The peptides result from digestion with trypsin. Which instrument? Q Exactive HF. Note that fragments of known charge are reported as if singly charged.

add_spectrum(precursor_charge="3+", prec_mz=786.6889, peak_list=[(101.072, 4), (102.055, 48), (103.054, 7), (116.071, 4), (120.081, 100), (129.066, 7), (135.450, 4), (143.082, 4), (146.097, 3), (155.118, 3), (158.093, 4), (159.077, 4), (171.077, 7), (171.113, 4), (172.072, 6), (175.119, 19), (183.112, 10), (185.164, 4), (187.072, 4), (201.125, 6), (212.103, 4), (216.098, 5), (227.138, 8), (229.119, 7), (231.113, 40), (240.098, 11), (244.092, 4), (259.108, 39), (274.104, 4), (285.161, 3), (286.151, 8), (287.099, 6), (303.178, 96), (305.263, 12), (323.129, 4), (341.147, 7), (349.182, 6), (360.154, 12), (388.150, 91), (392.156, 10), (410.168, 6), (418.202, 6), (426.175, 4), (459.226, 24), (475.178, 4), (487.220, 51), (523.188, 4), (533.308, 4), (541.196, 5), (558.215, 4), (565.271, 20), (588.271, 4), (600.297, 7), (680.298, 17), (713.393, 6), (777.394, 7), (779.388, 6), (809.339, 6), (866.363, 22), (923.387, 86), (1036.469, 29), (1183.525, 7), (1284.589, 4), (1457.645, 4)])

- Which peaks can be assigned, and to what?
  - y(1) +R, 175.119
- y(2) +Q, 303.178
- y(3) +D, 418.202
- y(4) +F, 565.271
- y(5) +D, 680.298
- y(6) +E, 809.339
- y(7) +G, 866.363
- y(8) +G, 923.387
- y(9) +L, 1036.469
- y(10) +F, 1183.525
- y(11) +T, 1284.589
- b(2) +[Gln->pyro-Glu]-QF, 259.108
- b(3) +E, 388.150
- b(4) +V, 487.220
- b(5) +L, 600.297
- y(1)-NH3, 158.093
- y(2)-NH3, 286.151
- a(2), 231.113
- a(3), 360.154
- a(4), 459.226
- internal GE-CO, 159.077
- internal LG, 171.113
- internal NG, 172.072
- internal LS-H2O, 183.112
- internal GE, 187.072
- internal LS, 201.125
- internal TN, 216.098
- internal EV, 229.119
- internal DQ, 244.092
- internal GDT, 274.104
- internal NGD, 287.099
- Q immonium, 101.072
- E immonium, 102.055
- F immonium, 120.081

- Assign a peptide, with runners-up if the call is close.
  [Gln->pyro-Glu]-QFEVLSTNGDTFLGGEDFDQR
Confidence in the match: 99%

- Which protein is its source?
  Chaperone protein DnaK (dnaK, Q0K757), residues 216 to 236.

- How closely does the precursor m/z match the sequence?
  The theoretical m/z is 786.6889, which gives an error of 0.0 ppm.

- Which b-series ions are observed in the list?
  b2, b3, b4 and b5.

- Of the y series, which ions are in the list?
  y1, y2, y3, y4, y5, y6, y7, y8, y9, y10 and y11.